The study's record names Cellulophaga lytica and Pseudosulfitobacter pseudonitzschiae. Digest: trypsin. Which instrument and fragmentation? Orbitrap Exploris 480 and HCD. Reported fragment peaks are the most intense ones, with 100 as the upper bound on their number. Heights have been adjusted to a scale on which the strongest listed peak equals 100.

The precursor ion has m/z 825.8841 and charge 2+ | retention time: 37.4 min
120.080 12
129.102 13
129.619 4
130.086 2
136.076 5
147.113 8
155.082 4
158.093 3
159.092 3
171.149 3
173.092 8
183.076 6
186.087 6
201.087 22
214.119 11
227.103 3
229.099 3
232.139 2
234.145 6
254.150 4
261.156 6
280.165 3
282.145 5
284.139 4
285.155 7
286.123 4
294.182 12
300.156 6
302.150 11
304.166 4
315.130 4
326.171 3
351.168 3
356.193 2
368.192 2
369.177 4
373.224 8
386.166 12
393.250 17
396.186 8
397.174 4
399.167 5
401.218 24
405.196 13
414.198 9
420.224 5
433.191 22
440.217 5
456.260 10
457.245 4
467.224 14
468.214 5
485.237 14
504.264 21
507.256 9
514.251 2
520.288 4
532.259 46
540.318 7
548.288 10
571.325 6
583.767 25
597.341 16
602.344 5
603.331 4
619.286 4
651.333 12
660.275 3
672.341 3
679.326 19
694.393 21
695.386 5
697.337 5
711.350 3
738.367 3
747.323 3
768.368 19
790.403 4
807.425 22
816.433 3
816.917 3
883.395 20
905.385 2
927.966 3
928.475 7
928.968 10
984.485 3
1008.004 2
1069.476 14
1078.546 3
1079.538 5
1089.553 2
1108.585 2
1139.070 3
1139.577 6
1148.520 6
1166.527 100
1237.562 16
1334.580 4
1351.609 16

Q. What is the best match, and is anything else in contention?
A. EAVNAPWDGGFSWSK (99%)

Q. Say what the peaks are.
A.
120.08	Imm-F
129.10	y(1)-H2O
130.09	y(1)-NH3
147.11	y(1)
158.09	internal-NA-CO
159.09	Imm-W
173.09	a(2)
183.08	b(2)-H2O
186.09	internal-NA
201.09	b(2)
214.12	internal-VN
234.15	y(2)
282.15	b(3)-H2O
284.14	internal-PW
285.16	internal-AVN
300.16	b(3)
356.19	internal-AVNA
396.19	b(4)-H2O
397.17	b(4)-NH3
399.17	internal-PWD
414.20	b(4)
420.22	y(3)
433.19	y(8)-H2O^2
467.22	b(5)-H2O
485.24	b(5)
507.26	y(4)
583.77	y(10)^2
619.29	y(11)^2
660.28	internal-PWDGGF
711.35	y(6)
768.37	b(7)
883.40	b(8)
1069.48	y(9)
1148.52	y(10)-H2O
1166.53	y(10)
1237.56	y(11)
1334.58	y(12)-NH3
1351.61	y(12)

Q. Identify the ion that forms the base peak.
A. Ion y(10) is the peak at m/z 1166.527: the last 10 residues (PWDGGFSWSK), charge 1+.

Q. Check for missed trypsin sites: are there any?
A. None.